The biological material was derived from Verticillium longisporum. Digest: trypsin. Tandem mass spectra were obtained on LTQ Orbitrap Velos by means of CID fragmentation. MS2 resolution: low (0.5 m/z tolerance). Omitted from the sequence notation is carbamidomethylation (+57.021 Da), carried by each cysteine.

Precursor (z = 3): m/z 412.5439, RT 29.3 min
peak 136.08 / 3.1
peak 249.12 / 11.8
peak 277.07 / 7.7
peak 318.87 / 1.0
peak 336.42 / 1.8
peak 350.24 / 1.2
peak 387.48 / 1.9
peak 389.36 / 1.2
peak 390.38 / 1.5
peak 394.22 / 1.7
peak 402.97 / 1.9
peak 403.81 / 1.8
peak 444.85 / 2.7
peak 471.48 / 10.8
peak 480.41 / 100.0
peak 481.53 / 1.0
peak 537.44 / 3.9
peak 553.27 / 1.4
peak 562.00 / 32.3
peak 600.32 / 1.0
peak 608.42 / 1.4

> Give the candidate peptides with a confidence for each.
* LYADHVFTNR (99%)

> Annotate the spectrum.
537.44 is y4, 444.85 is y7^2, 480.41 is y8^2, 562.00 is y9^2, 277.07 is b2, 471.48 is y8-H2O^2, 249.12 is a2, 136.08 is immonium Y